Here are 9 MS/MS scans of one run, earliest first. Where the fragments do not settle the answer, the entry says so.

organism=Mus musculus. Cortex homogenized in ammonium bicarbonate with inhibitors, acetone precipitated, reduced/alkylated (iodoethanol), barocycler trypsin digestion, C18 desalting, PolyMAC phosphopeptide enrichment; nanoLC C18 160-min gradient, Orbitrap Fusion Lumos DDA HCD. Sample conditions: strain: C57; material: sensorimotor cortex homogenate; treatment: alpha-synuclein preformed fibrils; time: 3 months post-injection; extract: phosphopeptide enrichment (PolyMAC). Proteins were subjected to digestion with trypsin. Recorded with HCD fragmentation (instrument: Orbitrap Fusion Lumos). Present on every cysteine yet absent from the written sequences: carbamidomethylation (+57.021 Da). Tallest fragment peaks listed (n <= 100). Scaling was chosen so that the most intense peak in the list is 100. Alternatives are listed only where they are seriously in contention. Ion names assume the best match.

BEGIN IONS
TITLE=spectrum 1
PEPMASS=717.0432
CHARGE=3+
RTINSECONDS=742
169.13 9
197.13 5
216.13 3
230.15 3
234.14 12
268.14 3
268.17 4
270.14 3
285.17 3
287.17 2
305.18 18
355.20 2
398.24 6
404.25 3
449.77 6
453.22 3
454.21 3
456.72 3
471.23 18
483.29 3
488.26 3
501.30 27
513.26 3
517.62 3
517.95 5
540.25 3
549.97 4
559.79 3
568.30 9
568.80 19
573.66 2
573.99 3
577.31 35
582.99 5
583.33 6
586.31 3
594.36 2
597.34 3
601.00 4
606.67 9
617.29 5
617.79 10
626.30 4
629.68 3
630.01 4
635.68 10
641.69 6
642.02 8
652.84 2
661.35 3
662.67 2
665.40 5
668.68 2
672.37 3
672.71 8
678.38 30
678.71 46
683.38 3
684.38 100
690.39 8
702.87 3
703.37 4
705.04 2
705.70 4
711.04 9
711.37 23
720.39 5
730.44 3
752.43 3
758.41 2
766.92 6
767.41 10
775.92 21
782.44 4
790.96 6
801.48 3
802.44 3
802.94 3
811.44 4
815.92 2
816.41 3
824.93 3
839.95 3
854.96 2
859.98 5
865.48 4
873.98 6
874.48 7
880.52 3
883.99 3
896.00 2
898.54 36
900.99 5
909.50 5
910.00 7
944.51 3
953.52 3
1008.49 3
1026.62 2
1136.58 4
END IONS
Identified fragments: PV-CO internal = 169.13, PV internal = 197.13, y2-H2O = 216.13, TK internal = 230.15, y2 = 234.14, b2-NH3 = 268.14, PVA internal = 268.17, PAT internal = 270.14, b2 = 285.17, y3-H2O = 287.17, y3 = 305.18, PVAS internal = 355.20, KPAT internal = 398.24, y4 = 404.25, y9²⁺ = 449.77, b4-H2O = 453.22, b4-NH3 = 454.21, b8-H3PO4²⁺ = 456.72, b4 = 471.23, y5-H2O = 483.29, y5 = 501.30, b9-H3PO4²⁺ = 513.26, b5-H3PO4 = 540.25, b10-H3PO4²⁺ = 577.31, PATKPV internal = 594.36, b10-H2O²⁺ = 617.29, b10-NH3²⁺ = 617.79, b10²⁺ = 626.30, b12-H3PO4²⁺ = 661.35, precursor-H3PO4³⁺ = 684.38, precursor-H2O³⁺ = 711.04, precursor-NH3³⁺ = 711.37, y7 = 730.44, b14-H3PO4²⁺ = 775.92, y15-H3PO4²⁺ = 790.96, y8 = 801.48, y15²⁺ = 839.95, b16-H3PO4²⁺ = 873.98, b16-H3PO4²⁺+i = 874.48, y9-H2O = 880.52, y17-H3PO4²⁺ = 883.99, y9 = 898.54, b17-H3PO4²⁺ = 909.50, b17-H3PO4²⁺+i = 910.00, y10 = 1026.62
First choice: QRADS(+79.97)RESLKPATKPVASK
Chance of being right: 60%
Lower-ranked matches: QRADSRES(+79.97)LKPATKPVASK - 35%
Same sequence; the site is what is uncertain.
Protein match: Microtubule-associated protein 1B (Map1b, P14873); Organism: Mus musculus

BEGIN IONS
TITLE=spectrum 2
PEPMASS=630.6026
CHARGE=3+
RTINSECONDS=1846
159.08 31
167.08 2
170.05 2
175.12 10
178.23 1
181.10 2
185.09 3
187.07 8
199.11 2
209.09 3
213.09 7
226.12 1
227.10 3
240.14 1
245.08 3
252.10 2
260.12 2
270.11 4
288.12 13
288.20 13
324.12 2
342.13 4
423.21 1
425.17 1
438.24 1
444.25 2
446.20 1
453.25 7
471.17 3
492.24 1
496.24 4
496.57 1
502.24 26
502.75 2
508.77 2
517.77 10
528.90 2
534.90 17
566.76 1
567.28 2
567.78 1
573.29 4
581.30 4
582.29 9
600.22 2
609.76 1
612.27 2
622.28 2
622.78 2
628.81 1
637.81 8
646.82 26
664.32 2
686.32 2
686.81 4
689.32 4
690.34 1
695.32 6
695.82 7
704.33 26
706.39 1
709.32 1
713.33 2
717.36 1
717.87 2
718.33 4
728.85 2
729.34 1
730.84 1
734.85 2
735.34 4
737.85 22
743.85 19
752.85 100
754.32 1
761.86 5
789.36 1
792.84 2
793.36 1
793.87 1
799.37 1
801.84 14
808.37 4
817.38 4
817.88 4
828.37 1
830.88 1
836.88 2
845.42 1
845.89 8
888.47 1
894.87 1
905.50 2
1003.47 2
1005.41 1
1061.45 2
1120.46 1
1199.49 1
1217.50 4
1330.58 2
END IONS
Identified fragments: b2 = 159.08, y1 = 175.12, PD-CO internal = 185.09, GE internal = 187.07, EP-CO internal = 199.11, EP-H2O internal = 209.09, PD internal = 213.09, EP internal = 227.10, DE internal = 245.08, a3 = 260.12, b3-H2O = 270.11, b3 = 288.12, y2 = 288.20, EPD-H2O internal = 324.12, EPD internal = 342.13, y6²⁺ = 423.21, y8-H3PO4²⁺ = 453.25, EPDE internal = 471.17, y8²⁺ = 502.24, y9-H3PO4²⁺ = 517.77, y13³⁺ = 534.90, y9²⁺ = 566.76, y10-H3PO4²⁺ = 582.29, PDEEE internal = 600.22, y10-H2O²⁺ = 622.28, y10-H2O²⁺+i = 622.78, y11-H3PO4²⁺ = 646.82, y12-H3PO4²⁺ = 704.33, y13-H3PO4²⁺ = 752.85, y13-H2O²⁺ = 792.84, y13²⁺ = 801.84, y14-H3PO4²⁺ = 817.38, y14-H3PO4²⁺+i = 817.88, y6-NH3 = 828.37, y15-H3PO4²⁺ = 845.89, y15²⁺ = 894.87, y8-H3PO4 = 905.50, y8 = 1003.47
First choice: TGEPDEEEGTFRSS(+79.97)IR
Chance of being right: 65%
Lower-ranked matches: TGEPDEEEGTFRS(+79.97)SIR - 30%
Same sequence; the site is what is uncertain.
Protein match: Phospholemman (Fxyd1, Q9Z239); Organism: Mus musculus

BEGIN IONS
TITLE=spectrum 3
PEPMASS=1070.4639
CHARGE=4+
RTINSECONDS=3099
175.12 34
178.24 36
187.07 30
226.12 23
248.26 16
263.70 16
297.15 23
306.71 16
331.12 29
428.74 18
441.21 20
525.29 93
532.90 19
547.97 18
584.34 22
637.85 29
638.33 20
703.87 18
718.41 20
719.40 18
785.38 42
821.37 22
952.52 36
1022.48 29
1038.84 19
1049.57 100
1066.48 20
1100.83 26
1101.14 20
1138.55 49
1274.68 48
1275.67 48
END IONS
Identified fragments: y1 = 175.12, GE internal = 187.07, PQ internal = 226.12, b4 = 331.12, b5-H2O = 441.21, y9²⁺ = 525.29, y11²⁺ = 637.85, y6 = 718.41, b9 = 785.38, y8 = 952.52, y9 = 1049.57, y11 = 1274.68, y11+i = 1275.67
First choice: GSGEKPASAPVDDTES(+79.97)LHS(+79.97)QGEEEFEMPQPPHGHVLHR
Chance of being right: 25%
Lower-ranked matches: GSGEKPASAPVDDT(+79.97)ESLHS(+79.97)QGEEEFEMPQPPHGHVLHR - 15%; GSGEKPASAPVDDT(+79.97)ES(+79.97)LHSQGEEEFEMPQPPHGHVLHR - 15%
Same sequence; the site is what is uncertain.

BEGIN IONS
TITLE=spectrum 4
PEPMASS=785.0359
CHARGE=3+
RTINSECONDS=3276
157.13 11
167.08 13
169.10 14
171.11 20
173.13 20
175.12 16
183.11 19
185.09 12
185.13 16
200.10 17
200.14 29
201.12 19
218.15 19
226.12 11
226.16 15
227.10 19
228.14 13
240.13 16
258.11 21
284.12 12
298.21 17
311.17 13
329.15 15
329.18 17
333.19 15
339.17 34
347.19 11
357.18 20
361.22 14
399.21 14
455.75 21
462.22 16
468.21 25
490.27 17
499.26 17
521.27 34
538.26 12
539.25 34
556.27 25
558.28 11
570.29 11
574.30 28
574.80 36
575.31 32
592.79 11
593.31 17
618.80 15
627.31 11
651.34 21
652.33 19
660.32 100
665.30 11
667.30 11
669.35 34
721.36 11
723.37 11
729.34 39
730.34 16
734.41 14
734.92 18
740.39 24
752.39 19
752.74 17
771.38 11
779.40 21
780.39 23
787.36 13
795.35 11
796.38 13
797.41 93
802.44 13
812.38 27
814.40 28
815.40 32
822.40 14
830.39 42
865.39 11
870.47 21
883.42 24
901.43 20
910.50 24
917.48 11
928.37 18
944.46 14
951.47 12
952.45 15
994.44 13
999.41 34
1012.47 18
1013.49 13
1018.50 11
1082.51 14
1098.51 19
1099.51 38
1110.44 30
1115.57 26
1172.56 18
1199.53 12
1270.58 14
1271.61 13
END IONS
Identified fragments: a2 = 200.14, y2-NH3 = 201.12, y2 = 218.15, b2 = 228.14, QEA internal = 329.15, y3-H2O = 329.18, b3-NH3 = 339.17, y3 = 347.19, VQE internal = 357.18, y4 = 462.22, b4-NH3 = 468.21, b5-H2O = 538.26, b5-NH3 = 539.25, b5 = 556.27, b6-H2O = 651.34, b6-NH3 = 652.33, y6 = 660.32, b6 = 669.35, b7-NH3 = 723.37, y7-H3PO4 = 729.34, b7 = 740.39, b8-H2O = 779.40, b8-NH3 = 780.39, b8 = 797.41, y8-H3PO4 = 830.39, y9-H3PO4 = 901.43, b9 = 910.50, y8 = 928.37, y9 = 999.41, y10-NH3 = 1110.44
First choice: QVQEAIAGISSAAQATS(+79.97)PTDEAK
Chance of being right: 98%
Lower-ranked matches: none found
Formula: C94H158N27O41P; Calculated monoisotopic mass: 2352.0846 Da; Mass error: +0.5 ppm; Explained intensity: 42%; Bonds covered: 12 of 22; Protein match: Catenin alpha-2 (Ctnna2, Q61301); Organism: Mus musculus

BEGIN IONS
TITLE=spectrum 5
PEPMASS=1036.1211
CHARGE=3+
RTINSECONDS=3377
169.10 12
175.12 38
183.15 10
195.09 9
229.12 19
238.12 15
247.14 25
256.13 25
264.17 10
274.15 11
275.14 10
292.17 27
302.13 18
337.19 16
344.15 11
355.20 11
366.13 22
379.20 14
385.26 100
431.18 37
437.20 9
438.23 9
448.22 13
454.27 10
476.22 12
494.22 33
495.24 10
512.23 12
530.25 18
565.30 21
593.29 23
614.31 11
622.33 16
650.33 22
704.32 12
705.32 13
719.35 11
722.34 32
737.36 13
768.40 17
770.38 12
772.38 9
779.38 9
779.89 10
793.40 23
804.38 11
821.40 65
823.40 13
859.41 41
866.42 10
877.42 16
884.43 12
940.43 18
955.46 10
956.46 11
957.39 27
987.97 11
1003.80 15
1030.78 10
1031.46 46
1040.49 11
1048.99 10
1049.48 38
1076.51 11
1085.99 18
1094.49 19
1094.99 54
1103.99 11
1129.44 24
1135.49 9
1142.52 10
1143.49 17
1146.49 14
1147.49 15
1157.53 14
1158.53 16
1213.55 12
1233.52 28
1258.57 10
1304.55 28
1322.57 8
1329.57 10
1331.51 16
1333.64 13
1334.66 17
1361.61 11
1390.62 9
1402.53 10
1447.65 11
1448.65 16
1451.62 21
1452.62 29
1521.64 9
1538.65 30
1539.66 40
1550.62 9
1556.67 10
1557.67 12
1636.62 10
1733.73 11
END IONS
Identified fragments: PA internal = 169.10, y1 = 175.12, GH internal = 195.09, VE internal = 229.12, PAS-H2O internal = 238.12, PAS internal = 256.13, a2 = 264.17, b2-H2O = 274.15, b2-NH3 = 275.14, b2 = 292.17, SDV internal = 302.13, DVE internal = 344.15, VPAS internal = 355.20, YSD internal = 366.13, b3 = 379.20, y3 = 385.26, SDVE internal = 431.18, y4-H3PO4 = 454.27, b4-H2O = 476.22, b4 = 494.22, b10-NH3²⁺ = 530.25, a5 = 565.30, b5 = 593.29, y5-H3PO4 = 614.31, b6-H2O = 704.32, b6-NH3 = 705.32, b6 = 722.34, b15-H2O²⁺ = 770.38, y7-H3PO4 = 772.38, b15²⁺ = 779.38, b15²⁺+i = 779.89, a7 = 793.40, b7-NH3 = 804.38, b7 = 821.40, y8-H3PO4 = 859.41, y8 = 957.39, y10-H3PO4 = 1031.46, b10 = 1076.51, y22-H3PO4²⁺ = 1094.49, y10 = 1129.44, y22²⁺ = 1143.49, y11-H3PO4 = 1146.49, b23²⁺ = 1147.49, y12-H3PO4 = 1233.52, y13-H3PO4 = 1304.55, y12 = 1331.51, y13 = 1402.53, y14-H3PO4 = 1451.62, y14-H3PO4+i = 1452.62, y15-H3PO4 = 1538.65, y15-H3PO4+i = 1539.66, y15 = 1636.62
First choice: KYSDVEVPASVTGHSFASDGDSGTCS(+79.97)PLR
Chance of being right: 98%
Lower-ranked matches: none found
Formula: C127H197N36O51PS; Calculated monoisotopic mass: 3105.3387 Da; Mass error: +0.9 ppm; Explained intensity: 63%; Bonds covered: 16 of 28; Protein match: Alpha-adducin (Add1, Q9QYC0); Organism: Mus musculus

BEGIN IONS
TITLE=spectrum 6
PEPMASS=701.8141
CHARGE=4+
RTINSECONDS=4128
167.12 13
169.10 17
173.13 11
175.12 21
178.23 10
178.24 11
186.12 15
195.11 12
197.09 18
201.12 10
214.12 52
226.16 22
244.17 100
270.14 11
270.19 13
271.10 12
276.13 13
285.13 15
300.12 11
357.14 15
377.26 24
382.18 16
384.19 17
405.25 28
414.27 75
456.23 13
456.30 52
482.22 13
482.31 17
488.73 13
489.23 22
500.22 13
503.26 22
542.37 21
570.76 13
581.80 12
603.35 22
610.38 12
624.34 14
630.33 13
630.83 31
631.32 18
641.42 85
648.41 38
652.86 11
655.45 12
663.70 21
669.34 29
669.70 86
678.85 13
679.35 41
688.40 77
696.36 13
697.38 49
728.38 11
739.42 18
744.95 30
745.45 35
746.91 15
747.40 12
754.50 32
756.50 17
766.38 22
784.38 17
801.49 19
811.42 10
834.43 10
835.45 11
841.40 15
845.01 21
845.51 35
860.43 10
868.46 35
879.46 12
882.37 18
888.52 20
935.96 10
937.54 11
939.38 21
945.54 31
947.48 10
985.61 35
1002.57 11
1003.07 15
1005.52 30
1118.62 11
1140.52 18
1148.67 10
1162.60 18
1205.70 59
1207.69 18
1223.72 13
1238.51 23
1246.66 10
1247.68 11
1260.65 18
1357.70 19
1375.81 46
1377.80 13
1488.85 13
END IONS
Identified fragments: y1 = 175.12, b2 = 285.13, b4-H2O = 482.22, y4 = 482.31, b4 = 500.22, y8²⁺ = 503.26, y5 = 610.38, y12²⁺ = 697.38, y6 = 739.42, y13²⁺ = 746.91, y14²⁺ = 811.42, y7 = 868.46, y17²⁺ = 947.48, y8 = 1005.52, y9 = 1118.62, y11 = 1246.66
First choice: HFSQS(+79.97)EDTGNEVFGALHEEQPLPR
Chance of being right: 60%
Lower-ranked matches: HFS(+79.97)QSEDTGNEVFGALHEEQPLPR - 25%
Same sequence; the site is what is uncertain.
Protein match: Ral GTPase-activating protein subunit alpha-1 (Ralgapa1, Q6GYP7); Organism: Mus musculus

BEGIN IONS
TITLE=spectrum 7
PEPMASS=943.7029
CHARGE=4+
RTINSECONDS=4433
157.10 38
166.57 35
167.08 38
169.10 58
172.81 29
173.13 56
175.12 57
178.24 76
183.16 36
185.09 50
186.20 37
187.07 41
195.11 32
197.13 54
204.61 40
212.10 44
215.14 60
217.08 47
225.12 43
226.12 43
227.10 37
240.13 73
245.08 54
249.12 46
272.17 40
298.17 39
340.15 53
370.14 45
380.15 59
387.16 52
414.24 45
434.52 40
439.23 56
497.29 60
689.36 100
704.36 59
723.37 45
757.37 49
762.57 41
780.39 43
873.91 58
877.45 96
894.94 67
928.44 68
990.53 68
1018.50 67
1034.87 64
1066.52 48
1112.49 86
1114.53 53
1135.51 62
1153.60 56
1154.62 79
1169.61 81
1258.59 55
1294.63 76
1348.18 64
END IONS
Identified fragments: -
First choice: unassigned

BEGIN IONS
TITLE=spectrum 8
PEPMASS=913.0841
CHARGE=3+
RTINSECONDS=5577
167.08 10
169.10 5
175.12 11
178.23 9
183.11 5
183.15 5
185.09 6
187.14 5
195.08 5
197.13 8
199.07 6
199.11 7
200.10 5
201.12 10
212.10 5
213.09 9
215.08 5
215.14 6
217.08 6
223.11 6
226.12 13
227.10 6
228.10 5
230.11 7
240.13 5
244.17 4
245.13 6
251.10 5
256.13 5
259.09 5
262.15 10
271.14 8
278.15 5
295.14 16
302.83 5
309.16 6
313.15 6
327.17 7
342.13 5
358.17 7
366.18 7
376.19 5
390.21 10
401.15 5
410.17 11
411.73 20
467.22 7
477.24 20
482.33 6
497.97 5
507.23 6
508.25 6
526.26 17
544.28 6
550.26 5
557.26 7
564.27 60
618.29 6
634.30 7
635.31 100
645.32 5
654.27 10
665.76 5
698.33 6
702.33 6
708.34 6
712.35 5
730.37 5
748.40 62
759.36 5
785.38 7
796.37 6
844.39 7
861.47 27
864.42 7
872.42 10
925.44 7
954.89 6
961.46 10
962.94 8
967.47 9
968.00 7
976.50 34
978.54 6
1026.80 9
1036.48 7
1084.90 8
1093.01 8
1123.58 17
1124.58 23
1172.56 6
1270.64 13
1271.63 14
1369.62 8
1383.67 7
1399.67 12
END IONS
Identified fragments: y1 = 175.12, VT-H2O internal = 183.11, AQ internal = 200.10, VT internal = 201.12, QT-H2O internal = 212.10, PQ internal = 226.12, QT internal = 230.11, y2-NH3 = 245.13, EE internal = 259.09, y2 = 262.15, b3 = 271.14, y6-H2O²⁺ = 309.16, PQT internal = 327.17, b4 = 358.17, FDL internal = 376.19, y3 = 390.21, FFD internal = 410.17, y4 = 477.24, b6-H2O = 526.26, b6 = 544.28, y5 = 564.27, y6-NH3 = 618.29, y6 = 635.31, b7 = 645.32, y7 = 748.40, b9-H3PO4 = 785.38, y8 = 861.47, y9 = 976.50, y10 = 1123.58, y10+i = 1124.58, y11 = 1270.64, y11+i = 1271.63, b14-H3PO4 = 1369.62, y12 = 1399.67
First choice: AAQSSVTAS(+79.97)PQTEEFFDLIASSQSR
Chance of being right: 90%
Lower-ranked matches: AAQSSVTASPQT(+79.97)EEFFDLIASSQSR - 5%
Same sequence; the site is what is uncertain.
Formula: C113H178N31O46P; Calculated monoisotopic mass: 2736.2280 Da; Mass error: +0.9 ppm; Explained intensity: 57%; Bonds covered: 16 of 24; Protein match: G-protein-signaling modulator 1 (Gpsm1, Q6IR34); Organism: Mus musculus

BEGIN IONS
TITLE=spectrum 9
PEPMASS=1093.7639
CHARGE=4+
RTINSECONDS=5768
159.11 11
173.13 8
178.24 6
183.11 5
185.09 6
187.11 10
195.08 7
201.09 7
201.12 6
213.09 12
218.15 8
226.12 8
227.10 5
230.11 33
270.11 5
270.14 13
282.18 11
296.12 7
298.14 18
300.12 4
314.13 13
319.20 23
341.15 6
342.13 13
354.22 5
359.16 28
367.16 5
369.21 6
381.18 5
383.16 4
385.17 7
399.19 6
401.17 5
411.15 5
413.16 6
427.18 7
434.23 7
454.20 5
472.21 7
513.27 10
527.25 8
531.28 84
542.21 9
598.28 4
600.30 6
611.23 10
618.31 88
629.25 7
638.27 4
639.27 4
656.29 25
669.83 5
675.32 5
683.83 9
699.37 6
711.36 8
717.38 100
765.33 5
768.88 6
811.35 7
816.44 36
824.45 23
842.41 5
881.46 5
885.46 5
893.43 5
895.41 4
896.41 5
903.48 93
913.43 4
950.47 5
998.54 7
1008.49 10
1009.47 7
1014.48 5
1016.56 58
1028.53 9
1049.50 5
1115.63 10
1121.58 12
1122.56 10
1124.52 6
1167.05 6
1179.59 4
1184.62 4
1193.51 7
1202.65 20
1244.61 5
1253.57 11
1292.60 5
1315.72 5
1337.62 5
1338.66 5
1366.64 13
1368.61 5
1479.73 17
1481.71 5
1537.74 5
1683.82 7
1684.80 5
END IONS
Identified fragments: SV-CO internal = 159.11, SP internal = 185.09, SV internal = 187.11, AE internal = 201.09, y2-NH3 = 201.12, b2-NH3 = 213.09, y2 = 218.15, PQ internal = 226.12, EP internal = 227.10, b2 = 230.11, PDT-H2O internal = 296.12, EPA internal = 298.14, SPD internal = 300.12, PDT internal = 314.13, y3 = 319.20, b3-H2O = 341.15, b3-NH3 = 342.13, PQK internal = 354.22, b3 = 359.16, PDTA internal = 385.17, VSPD internal = 399.19, SPDT internal = 401.17, PEDA internal = 413.16, EPAE internal = 427.18, y4 = 434.23, y5-H2O = 513.27, b5 = 527.25, y5 = 531.28, PEDAE internal = 542.21, PQKDE internal = 598.28, y6-H2O = 600.30, y6 = 618.31, b6-H2O = 638.27, b6 = 656.29, b12-NH3²⁺ = 675.32, b12²⁺ = 683.83, y7-H2O = 699.37, PQKDEL internal = 711.36, y7 = 717.38, b14²⁺ = 768.88, y8 = 816.44, b15²⁺ = 842.41, y9-H2O = 885.46, y9 = 903.48, y10-H2O = 998.54, b18²⁺ = 1014.48, y10 = 1016.56, y11 = 1115.63, b10 = 1124.52, y12 = 1202.65, b11 = 1253.57, a12 = 1338.66, b12 = 1366.64, b13 = 1479.73, b15 = 1683.82
First choice: TQEPAEPQKDELLGFTDQSFS(+79.97)PEDAESLSVLSVVSPDTAK
Chance of being right: 70%
Lower-ranked matches: TQEPAEPQKDELLGFTDQS(+79.97)FSPEDAESLSVLSVVSPDTAK - 15%; TQEPAEPQKDELLGFTDQSFSPEDAES(+79.97)LSVLSVVSPDTAK - 10%
Same sequence; the site is what is uncertain.
Protein match: Microtubule-associated protein 1A (Map1a, Q9QYR6); Organism: Mus musculus